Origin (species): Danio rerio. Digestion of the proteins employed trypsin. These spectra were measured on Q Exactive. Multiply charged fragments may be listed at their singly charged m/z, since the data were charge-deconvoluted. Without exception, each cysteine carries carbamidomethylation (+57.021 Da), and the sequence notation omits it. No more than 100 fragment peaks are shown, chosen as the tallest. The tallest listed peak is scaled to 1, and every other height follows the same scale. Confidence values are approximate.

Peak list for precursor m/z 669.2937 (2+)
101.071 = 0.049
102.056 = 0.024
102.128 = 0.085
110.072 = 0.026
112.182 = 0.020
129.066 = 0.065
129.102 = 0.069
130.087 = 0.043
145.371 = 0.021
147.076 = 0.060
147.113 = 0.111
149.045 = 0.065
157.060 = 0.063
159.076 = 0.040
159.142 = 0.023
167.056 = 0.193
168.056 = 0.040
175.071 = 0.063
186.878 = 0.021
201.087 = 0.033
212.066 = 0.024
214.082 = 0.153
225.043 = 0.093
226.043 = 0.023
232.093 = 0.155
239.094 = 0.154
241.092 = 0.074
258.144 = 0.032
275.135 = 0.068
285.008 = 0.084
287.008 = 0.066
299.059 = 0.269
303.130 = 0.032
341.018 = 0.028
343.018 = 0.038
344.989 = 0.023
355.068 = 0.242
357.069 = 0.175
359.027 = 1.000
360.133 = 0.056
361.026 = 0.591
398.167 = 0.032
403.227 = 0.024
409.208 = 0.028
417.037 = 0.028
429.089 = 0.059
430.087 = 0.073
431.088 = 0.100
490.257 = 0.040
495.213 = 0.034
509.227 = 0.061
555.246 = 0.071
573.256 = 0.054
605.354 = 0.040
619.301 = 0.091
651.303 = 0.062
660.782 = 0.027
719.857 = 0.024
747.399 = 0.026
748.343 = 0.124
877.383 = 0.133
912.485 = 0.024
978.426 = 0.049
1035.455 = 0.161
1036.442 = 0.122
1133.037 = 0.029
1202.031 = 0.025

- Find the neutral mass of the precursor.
  It comes to 1336.573 Da, via (m/z − 1.00728) × 2.

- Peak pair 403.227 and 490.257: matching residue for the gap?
  Between the peaks lies a gap of 87.030, matching serine (S), for which the residue mass is 87.032.

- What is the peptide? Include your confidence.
  SSGAGTEEESGAQK
ID confidence: near certain, 99%

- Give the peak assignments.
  {"imm Q": 101.071, "imm E": 102.056, "y1-H2O": 129.102, "y1-NH3": 130.087, "a2": 147.076, "y1": 147.113, "b2-H2O": 157.060, "b2": 175.071, "b3-H2O": 214.082, "b3": 232.093, "y2-NH3": 258.144, "a4": 275.135, "b4": 303.130, "y4": 403.227, "y5": 490.257, "y10-H2O^2+": 509.227, "y12-H2O^2+": 573.256, "y6": 619.301, "prec-NH3^2+": 660.782, "y7": 748.343, "y8": 877.383, "y9": 978.426, "y10": 1035.455}

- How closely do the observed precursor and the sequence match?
  m/z calculated: 669.2944. Resulting error: -1.1 ppm.

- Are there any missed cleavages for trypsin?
  Zero.

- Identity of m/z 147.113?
  The peak at m/z 147.113 belongs to y1, i.e. the last residue (K), charge 1+.